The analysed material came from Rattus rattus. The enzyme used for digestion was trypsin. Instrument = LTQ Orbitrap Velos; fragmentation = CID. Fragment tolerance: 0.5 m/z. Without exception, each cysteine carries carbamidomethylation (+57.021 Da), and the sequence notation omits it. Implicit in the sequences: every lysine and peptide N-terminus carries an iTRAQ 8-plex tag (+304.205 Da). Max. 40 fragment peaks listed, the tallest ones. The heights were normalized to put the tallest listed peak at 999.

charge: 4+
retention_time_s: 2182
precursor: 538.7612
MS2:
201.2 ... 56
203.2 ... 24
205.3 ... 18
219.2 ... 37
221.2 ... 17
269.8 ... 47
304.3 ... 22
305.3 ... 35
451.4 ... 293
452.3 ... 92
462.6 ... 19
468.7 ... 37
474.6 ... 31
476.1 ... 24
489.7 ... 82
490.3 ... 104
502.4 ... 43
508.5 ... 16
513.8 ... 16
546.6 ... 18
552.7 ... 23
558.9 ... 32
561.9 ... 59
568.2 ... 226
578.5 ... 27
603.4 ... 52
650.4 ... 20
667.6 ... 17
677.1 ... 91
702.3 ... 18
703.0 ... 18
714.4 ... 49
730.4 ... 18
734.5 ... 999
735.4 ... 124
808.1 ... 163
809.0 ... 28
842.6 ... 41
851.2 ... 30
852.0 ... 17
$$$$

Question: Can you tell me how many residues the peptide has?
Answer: It contains 12 residues.

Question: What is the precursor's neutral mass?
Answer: The expression (m/z − 1.00728) × 4 evaluates to 2151.016 Da.

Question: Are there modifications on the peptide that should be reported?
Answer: Yes. To report: oxidation on M2 and oxidation on M8.

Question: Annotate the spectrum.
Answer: 451.4: y1 +K, 269.8: y2++ +S, 714.4: b3 +FM(ox)D, 490.3: b5++ +QH, 603.4: b7++ +PE, 677.1: b8++ +M(ox), 734.5: b9++ +D, 808.1: b10++ +F

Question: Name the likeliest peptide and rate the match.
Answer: {"FM(ox)DQHPEM(ox)DFSK": "99%"}